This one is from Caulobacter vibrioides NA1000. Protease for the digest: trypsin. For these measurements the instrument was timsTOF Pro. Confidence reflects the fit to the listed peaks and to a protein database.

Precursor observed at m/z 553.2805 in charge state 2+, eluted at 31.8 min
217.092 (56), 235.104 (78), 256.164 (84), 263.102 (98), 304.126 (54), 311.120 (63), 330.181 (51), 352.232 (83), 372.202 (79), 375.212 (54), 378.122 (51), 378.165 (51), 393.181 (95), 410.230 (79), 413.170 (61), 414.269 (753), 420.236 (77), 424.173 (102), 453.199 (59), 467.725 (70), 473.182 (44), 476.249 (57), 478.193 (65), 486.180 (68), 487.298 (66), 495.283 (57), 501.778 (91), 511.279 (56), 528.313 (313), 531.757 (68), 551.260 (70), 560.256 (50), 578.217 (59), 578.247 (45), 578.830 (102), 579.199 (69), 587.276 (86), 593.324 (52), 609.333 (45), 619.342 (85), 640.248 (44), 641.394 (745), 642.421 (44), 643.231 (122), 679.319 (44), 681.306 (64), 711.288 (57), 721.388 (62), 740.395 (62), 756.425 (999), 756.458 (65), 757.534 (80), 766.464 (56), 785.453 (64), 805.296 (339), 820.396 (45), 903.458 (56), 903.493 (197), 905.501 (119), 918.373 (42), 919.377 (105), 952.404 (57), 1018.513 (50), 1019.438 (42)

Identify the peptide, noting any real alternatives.
#1 SDFDLNPGLK 99%

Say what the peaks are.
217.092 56 unknown
235.104 78 unknown
256.164 84 unknown
263.102 98 int. DF
304.126 54 unknown
311.120 63 unknown
330.181 51 unknown
352.232 83 unknown
372.202 79 unknown
375.212 54 unknown
378.122 51 unknown
378.165 51 unknown
393.181 95 unknown
410.230 79 unknown
413.170 61 unknown
414.269 753 y4
420.236 77 unknown
424.173 102 unknown
453.199 59 unknown
467.725 70 unknown
473.182 44 unknown
476.249 57 unknown
478.193 65 unknown
486.180 68 unknown
487.298 66 unknown
495.283 57 unknown
501.778 91 unknown
511.279 56 y5-NH3
528.313 313 y5
531.757 68 unknown
551.260 70 unknown
560.256 50 unknown
578.217 59 unknown
578.247 45 b5
578.830 102 unknown
579.199 69 unknown
587.276 86 unknown
593.324 52 unknown
609.333 45 unknown
619.342 85 unknown
640.248 44 unknown
641.394 745 y6
642.421 44 unknown
643.231 122 unknown
679.319 44 unknown
681.306 64 unknown
711.288 57 unknown
721.388 62 unknown
740.395 62 unknown
756.425 999 y7
756.458 65 unknown
757.534 80 unknown
766.464 56 unknown
785.453 64 unknown
805.296 339 unknown
820.396 45 unknown
903.458 56 unknown
903.493 197 y8
905.501 119 unknown
918.373 42 unknown
919.377 105 unknown
952.404 57 unknown
1018.513 50 y9
1019.438 42 unknown